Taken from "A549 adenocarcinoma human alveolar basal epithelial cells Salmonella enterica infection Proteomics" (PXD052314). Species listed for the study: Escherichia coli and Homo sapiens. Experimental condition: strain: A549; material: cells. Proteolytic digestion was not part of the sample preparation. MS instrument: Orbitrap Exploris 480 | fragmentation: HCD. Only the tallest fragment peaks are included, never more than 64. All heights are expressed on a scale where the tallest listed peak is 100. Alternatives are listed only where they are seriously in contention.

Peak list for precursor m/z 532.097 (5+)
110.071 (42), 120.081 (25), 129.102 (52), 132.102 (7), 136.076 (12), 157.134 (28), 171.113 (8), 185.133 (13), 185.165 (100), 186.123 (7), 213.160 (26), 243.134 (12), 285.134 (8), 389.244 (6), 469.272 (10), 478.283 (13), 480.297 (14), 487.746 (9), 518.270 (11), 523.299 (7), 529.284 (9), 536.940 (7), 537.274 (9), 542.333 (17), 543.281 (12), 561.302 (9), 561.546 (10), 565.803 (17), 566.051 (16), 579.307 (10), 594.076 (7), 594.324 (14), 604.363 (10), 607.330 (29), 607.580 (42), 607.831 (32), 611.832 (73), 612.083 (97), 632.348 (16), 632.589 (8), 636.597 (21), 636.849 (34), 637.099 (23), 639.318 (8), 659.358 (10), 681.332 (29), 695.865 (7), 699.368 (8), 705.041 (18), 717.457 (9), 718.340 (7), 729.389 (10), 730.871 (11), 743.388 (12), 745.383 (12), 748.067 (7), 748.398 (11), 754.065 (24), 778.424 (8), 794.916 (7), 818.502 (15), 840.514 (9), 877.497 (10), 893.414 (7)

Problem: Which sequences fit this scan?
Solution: LVAIFHKYSGREGDKHTLSKKEL
Confidence in the match: 99%
Not ruled out: none in contention

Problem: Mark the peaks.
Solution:
  132.102 y1
  389.244 y3
  604.363 y5
  717.457 y6
  818.502 y7
  478.283 y8++
  542.333 y9++
  659.358 y17+++
  705.041 y18+++
  754.065 y19+++
  213.160 b2
  243.134 y2-H2O
  469.272 y8-H2O++
  185.165 a2
  480.297 int. KHTL
  110.071 immonium H
  120.081 immonium F
  136.076 immonium Y

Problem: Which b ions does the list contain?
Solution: b2.

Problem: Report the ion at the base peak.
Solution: The identity of the m/z 185.165 peak is a2: the first 2 residues (LV), charge 1+, minus CO.

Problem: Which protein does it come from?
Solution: Protein S100-A6 (S100A6, P06703, Homo sapiens), residues 12 to 34.